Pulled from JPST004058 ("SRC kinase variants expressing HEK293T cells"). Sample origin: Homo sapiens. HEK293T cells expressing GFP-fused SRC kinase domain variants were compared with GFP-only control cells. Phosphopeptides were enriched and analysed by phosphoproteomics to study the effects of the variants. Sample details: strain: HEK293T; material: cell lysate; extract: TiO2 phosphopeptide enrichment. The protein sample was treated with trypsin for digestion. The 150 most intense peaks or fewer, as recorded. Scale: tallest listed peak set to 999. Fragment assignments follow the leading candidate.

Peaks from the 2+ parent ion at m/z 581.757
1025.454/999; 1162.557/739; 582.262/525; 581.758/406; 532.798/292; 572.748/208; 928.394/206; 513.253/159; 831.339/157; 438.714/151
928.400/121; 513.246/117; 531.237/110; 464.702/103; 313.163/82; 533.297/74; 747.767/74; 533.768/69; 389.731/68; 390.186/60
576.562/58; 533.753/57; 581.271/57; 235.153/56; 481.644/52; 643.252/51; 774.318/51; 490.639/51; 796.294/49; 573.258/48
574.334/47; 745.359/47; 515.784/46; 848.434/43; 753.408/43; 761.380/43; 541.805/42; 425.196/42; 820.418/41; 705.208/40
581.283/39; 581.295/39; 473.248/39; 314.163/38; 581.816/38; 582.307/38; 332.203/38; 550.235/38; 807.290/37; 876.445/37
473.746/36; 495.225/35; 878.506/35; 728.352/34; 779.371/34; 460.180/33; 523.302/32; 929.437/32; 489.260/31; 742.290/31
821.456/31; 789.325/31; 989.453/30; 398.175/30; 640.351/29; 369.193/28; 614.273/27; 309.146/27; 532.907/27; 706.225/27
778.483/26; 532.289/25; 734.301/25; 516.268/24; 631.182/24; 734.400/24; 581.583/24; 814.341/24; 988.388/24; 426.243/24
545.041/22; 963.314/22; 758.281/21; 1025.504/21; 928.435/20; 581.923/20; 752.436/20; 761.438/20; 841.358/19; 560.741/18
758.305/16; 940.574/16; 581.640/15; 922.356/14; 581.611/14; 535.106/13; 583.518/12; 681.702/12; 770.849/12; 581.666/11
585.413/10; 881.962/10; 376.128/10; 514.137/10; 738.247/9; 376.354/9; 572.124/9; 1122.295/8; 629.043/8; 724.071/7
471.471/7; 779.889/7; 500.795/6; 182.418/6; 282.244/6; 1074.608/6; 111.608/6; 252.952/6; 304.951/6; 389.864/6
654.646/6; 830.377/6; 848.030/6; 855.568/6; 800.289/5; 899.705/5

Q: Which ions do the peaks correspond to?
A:
- y3, 531.237
- y5, 774.318
- y6, 831.339
- y7, 928.394
- y7++, 464.702
- y8, 1025.454
- b7, 745.359
- b8, 988.388
- y4-NH3, 643.252
- b3-H2O, 314.163
- b6-H2O, 614.273
- parent-H2O++, 572.748
- parent++, 581.758
- parent++ 13C, 582.262

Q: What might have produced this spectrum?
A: HPPGNEIY[+79.9663]R
P(correct): 99%